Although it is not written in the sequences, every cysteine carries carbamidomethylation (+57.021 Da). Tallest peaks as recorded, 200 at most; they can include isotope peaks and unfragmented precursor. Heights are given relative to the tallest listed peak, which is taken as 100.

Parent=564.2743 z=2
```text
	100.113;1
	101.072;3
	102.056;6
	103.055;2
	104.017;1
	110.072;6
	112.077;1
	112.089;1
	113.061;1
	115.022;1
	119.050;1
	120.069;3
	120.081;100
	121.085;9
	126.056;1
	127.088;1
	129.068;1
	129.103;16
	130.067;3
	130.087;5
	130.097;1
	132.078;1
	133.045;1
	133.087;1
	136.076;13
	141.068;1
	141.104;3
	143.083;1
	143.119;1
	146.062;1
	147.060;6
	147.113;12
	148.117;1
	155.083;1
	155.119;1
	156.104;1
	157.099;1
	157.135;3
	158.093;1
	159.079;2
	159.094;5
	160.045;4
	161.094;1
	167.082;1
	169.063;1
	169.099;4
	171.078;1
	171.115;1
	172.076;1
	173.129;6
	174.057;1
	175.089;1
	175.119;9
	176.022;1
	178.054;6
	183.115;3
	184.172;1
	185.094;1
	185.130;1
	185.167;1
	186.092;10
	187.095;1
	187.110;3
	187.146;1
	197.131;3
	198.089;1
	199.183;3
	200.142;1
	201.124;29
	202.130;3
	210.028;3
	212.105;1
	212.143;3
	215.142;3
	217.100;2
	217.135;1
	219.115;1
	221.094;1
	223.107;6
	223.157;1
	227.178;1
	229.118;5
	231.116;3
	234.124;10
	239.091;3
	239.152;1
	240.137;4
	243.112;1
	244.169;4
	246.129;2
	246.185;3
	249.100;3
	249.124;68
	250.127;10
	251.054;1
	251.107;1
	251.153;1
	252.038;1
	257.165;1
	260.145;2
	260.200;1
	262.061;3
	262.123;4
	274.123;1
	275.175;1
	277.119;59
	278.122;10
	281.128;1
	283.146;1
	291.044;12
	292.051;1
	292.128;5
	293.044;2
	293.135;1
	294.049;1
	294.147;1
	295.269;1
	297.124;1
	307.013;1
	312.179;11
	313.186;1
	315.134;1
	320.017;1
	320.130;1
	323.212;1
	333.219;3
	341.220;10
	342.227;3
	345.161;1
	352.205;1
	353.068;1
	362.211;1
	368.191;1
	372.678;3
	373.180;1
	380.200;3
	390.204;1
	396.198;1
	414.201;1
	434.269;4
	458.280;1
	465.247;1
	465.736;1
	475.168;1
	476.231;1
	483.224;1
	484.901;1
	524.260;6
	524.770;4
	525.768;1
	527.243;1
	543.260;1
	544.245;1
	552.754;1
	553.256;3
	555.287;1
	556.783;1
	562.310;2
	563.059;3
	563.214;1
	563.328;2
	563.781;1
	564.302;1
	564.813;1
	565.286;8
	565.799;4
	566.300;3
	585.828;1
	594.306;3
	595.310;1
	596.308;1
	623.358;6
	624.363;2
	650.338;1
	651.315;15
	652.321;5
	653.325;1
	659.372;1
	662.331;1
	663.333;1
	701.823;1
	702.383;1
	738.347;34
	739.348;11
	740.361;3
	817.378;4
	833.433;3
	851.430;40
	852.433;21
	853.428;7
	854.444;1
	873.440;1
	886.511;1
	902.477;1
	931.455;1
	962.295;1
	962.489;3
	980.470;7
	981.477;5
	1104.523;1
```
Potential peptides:
* FELSGCTSVK, confident, 99%
Modified residues: only the fixed ones
Molecular formula: C48H78N12O17S
Precursor mass error: +1.1 ppm
Intensity explained: 57%
Backbone bonds with an ion: 7 of 9
Order not fixed by the main ion series: G5-T7
Peak annotations: [(147.113, "y1+"), (246.185, "y2+"), (333.219, "y3+"), (651.315, "y6+"), (738.347, "y7+"), (851.430, "y8+"), (980.470, "y9+"), (277.119, "b2+"), (390.204, "b3+"), (129.103, "y1-H2O+"), (130.087, "y1-NH3+"), (249.124, "a2+"), (362.211, "a3+"), (173.129, "int. LS-CO"), (183.115, "int. LS-H2O"), (201.124, "int. LS"), (102.056, "E immonium"), (120.081, "F immonium"), (133.045, "C(cam) immonium"), (121.085, "F immonium 13C"), (148.117, "y1+ 13C"), (202.130, "int. LS 13C"), (250.127, "a2+ 13C"), (278.122, "b2+ 13C"), (652.321, "y6+ 13C"), (653.325, "y6+ 13C2"), (739.348, "y7+ 13C"), (852.433, "y8+ 13C"), (981.477, "y9+ 13C")]

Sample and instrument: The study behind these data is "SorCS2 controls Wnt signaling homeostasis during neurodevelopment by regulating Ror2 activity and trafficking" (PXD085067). The sample comes from Mus musculus. Ror2 or IgG immunoprecipitates run on SDS-PAGE, silver-stained, 20 bands per lane in-gel trypsin digested and pooled into two runs per lane; Easy-nLC C18 89 min gradient, Q Exactive, top-10 data-dependent HCD. Conditions of this sample: extract: Ror2 immunoprecipitation; treatment: vehicle; method: nanoLC-MS/MS, Q Exactive, data-dependent HCD. For digestion, trypsin was used.